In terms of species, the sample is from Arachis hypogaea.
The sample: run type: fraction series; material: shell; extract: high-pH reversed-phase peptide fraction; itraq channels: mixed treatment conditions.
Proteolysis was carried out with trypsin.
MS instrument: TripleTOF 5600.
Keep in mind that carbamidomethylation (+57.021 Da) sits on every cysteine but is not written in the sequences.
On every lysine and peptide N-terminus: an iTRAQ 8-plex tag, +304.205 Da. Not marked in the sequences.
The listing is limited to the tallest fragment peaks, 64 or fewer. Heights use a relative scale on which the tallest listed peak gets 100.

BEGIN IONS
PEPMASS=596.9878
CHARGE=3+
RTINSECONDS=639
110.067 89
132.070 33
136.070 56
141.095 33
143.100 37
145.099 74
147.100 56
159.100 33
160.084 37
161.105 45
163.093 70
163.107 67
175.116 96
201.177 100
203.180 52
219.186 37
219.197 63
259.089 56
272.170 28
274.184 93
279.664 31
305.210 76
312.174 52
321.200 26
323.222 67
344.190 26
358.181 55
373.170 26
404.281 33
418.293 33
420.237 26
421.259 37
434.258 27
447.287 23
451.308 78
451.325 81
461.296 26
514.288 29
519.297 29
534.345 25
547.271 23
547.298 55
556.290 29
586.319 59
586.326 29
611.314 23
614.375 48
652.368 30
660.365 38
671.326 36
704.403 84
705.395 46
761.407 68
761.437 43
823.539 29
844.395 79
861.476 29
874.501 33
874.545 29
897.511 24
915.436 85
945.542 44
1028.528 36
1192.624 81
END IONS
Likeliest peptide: GSHEEALTIGTDVR, 99%
Cleavages seen: 9 of 13; Protein's organism: Arachis hypogaea; Measured neutral mass: 1787.942 Da; Termini: one end was not made by the enzyme
Annotated peaks: 110.067 immonium H, 175.116 y1, 274.184 y2, 305.210 tag ion, 358.181 b4++, 373.170 internal GTDV, 421.259 a2, 547.271 y5, 556.290 b8-H2O++, 586.326 b3, 660.365 y6, 761.407 y7, 844.395 b5, 874.501 y8, 915.436 b6, 945.542 y9, 1028.528 b7